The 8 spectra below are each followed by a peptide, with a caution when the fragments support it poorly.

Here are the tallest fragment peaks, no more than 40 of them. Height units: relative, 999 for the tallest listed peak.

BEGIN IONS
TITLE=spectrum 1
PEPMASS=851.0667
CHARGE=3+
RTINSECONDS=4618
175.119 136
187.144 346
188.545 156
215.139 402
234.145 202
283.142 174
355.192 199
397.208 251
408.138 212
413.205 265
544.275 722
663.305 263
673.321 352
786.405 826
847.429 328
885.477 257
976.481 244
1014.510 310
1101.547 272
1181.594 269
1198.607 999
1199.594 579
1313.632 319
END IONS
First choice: not identified
Observed mass: 2550.178 Da

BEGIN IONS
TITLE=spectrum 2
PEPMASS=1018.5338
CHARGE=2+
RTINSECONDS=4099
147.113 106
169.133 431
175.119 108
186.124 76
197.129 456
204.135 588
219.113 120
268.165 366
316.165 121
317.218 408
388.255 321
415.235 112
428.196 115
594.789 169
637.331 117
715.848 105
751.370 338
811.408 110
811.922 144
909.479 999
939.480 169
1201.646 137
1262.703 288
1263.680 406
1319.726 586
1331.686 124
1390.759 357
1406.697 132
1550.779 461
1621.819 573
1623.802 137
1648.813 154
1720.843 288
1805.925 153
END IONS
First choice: FAPVAC[+57.0215]AGPLLSAELEALGK and a sodium ion in place of a proton (+21.982 Da), position not fixed by the fragments
How sure: high
Observed mass: 2035.053 Da
Fragment assignments:
147.11 → y1
169.13 → int PV-CO
186.12 → y2-H2O
197.13 → int PV
204.14 → y2
219.11 → b2
268.17 → int APV
316.17 → b3
317.22 → y3
388.26 → y4
415.24 → b4
428.20 → int PVAC[+57.0215]
811.41 → y16 2+
909.48 → y18 2+
939.48 → y9
1262.70 → y12
1319.73 → y13
1390.76 → y14
1406.70 → b14
1550.78 → y15
1621.82 → y16
1648.81 → b16

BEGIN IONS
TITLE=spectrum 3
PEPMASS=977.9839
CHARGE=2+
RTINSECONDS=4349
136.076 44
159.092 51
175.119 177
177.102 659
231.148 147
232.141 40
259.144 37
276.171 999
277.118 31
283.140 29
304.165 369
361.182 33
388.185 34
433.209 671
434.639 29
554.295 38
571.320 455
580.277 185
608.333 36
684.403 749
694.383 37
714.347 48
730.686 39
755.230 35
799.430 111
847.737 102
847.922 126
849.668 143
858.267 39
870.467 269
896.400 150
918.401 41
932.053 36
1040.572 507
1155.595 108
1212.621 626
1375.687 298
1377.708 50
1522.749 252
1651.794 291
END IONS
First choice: [+57.0215]-FVEFYGDGLADLPLADR
How sure: moderate
Observed mass: 1953.953 Da
Fragment assignments:
136.08 → imm Y
175.12 → y1
177.10 → a1
276.17 → a2
277.12 → int EF
304.17 → b2
361.18 → y3
433.21 → b3
554.30 → y5-NH3
571.32 → y5
580.28 → b4
684.40 → y6
799.43 → y7
870.47 → y8
1040.57 → y10
1155.60 → y11
1212.62 → y12
1375.69 → y13
1522.75 → y14
1651.79 → y15

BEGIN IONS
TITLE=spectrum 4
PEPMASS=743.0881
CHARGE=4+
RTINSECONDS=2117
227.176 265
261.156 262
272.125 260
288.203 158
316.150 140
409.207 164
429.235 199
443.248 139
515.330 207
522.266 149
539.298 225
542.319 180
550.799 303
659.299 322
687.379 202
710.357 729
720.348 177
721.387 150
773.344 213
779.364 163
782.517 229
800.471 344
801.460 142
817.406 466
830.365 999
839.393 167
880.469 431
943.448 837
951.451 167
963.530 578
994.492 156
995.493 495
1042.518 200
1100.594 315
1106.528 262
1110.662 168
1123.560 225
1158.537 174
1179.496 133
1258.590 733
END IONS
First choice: LGWSQYHDTGFYGNGYQN[+0.9840]GIGNGPTHK
How sure: low
Observed mass: 2968.323 Da
Fragment assignments:
522.27 → y5-NH3
539.30 → y5
710.36 → y7
720.35 → y14-H2O 2+
839.39 → y16 2+
880.47 → y9
995.49 → y10
1106.53 → y11-NH3
1123.56 → y11

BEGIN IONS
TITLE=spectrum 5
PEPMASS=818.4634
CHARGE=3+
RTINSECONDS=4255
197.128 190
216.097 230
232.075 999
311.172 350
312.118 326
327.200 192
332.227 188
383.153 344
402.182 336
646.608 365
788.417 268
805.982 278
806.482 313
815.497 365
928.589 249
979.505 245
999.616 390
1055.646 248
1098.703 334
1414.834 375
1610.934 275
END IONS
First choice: AC[+57.0215]IGIITNPVNTTVAIAAEVLK[+57.0215]K
How sure: very low
Observed mass: 2452.368 Da
Fragment assignments:
197.13 → int PV
216.10 → int TN
232.08 → b2
311.17 → int NPV
332.23 → y2
402.18 → b4
805.98 → y15 2+
806.48 → y15 2+ isotope
815.50 → y7
928.59 → y8
999.62 → y9
1098.70 → y10
1414.83 → y13
1610.93 → y15

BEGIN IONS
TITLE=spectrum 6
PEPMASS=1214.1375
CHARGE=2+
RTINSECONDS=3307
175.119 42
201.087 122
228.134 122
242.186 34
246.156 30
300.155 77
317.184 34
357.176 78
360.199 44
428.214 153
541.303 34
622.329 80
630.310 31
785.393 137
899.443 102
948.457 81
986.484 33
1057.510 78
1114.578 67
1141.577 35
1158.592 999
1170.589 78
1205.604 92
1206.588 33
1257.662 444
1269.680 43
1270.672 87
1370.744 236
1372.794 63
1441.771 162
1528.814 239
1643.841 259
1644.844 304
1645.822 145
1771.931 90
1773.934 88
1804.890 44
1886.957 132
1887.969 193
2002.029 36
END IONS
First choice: unassigned
Observed mass: 2426.260 Da

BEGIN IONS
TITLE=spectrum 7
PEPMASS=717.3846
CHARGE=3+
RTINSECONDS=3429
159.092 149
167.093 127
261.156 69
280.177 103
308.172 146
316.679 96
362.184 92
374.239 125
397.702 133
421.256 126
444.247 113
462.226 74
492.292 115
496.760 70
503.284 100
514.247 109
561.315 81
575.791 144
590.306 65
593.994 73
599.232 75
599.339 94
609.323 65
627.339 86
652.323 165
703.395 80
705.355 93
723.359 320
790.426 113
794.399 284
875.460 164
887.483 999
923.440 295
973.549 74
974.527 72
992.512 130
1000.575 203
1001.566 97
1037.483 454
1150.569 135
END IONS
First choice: H[+57.0215]ILAC[+57.0215]AAENIIPSTVELGGK
How sure: very low
Could also be: [+57.0215]-HILAC[+57.0215]AAENIIPSTVELGGK, very low
Positional isomers that this scan does not fully resolve.
Observed mass: 2149.132 Da
Fragment assignments (best match):
167.09 → a1
261.16 → y3
280.18 → a2
308.17 → b2
362.18 → b6 2+
374.24 → y4
397.70 → b7 2+
421.26 → b3
444.25 → y9 2+
462.23 → b8 2+
492.29 → b4
503.28 → y5
514.25 → int PSTVE
575.79 → b10 2+
627.34 → int PSTVEL
652.32 → b5
703.40 → y7
705.36 → b6-H2O
723.36 → b6
790.43 → y8
794.40 → b7
887.48 → y9
923.44 → b8
1000.58 → y10
1037.48 → b9
1150.57 → b10

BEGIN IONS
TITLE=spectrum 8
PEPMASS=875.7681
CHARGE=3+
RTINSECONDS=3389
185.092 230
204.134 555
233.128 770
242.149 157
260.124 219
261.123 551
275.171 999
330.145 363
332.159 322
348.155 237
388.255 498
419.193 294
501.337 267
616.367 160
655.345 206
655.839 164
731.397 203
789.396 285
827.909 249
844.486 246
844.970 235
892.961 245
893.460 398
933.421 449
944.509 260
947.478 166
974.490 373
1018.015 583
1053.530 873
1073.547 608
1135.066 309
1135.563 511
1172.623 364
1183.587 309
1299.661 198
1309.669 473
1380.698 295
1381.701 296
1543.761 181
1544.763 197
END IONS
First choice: none found
Observed mass: 2624.282 Da

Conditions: Proteins were cut into peptides with trypsin. Instrument: Q Exactive HF (fragmentation by HCD).